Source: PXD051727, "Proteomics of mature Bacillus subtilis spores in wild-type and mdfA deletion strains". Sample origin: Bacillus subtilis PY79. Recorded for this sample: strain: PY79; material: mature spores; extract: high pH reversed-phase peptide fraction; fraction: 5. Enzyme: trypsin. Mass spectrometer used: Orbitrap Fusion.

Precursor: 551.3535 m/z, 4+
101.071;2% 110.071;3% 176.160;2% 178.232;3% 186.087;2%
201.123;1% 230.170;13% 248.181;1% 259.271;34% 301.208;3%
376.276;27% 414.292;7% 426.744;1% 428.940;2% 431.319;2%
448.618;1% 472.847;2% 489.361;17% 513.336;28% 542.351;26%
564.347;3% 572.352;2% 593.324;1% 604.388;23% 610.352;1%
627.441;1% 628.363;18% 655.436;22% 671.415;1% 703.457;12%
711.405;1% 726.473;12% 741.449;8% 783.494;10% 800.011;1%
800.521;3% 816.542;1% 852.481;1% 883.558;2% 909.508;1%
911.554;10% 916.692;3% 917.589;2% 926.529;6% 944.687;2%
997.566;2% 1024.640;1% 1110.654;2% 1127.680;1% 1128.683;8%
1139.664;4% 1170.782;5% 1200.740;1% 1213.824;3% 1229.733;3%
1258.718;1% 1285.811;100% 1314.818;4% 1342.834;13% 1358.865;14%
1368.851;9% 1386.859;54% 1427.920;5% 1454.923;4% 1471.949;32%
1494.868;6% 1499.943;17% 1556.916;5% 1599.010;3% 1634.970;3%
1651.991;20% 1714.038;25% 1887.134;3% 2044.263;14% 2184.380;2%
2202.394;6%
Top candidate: [TMT6plex]-K[TMT6plex]K[TMT6plex]PEDTIVDIK[TMT6plex] [confident]
Modified residues: a TMT 6/10/11-plex tag on the N-terminus, a TMT 6/10/11-plex tag on K1, a TMT 6/10/11-plex tag on K2 and a TMT 6/10/11-plex tag on K11 | Elemental formula: C89[13C]16H180N18[15N]4O27 | Error: +1.9 ppm | Cleavages seen: 8 of 10 | Protein: Protein AroA(G) (aroA, P39912) | Protein's organism: Bacillus subtilis | Precursor neutral mass: 2201.385 Da
Fragment assignments:
376.276 → y1
489.361 → y2
604.388 → y3
703.457 → y4
816.542 → y5
917.589 → y6
1258.718 → y9
944.687 → b2
472.847 → b2 2+
1170.782 → b4
1285.811 → b5
1386.859 → b6
1499.943 → b7
1599.010 → b8
800.011 → b8 2+
1714.038 → b9
1368.851 → b6-H2O
916.692 → a2
1358.865 → a6
1471.949 → a7
2202.394 → precursor
230.170 → whole tag
Likely interfering peptide: [TMT6plex]-AIQLAGQIDHK[TMT6plex] (3+, m/z 551.33): b2 414.292, y2 513.336, b3 542.351, y3 628.363, b4 655.436, b5 726.473, y4 741.449, b6 783.494, b7 911.554, y6 926.529, y7 997.566, b8 1024.640, y8 1110.654, b9 1139.664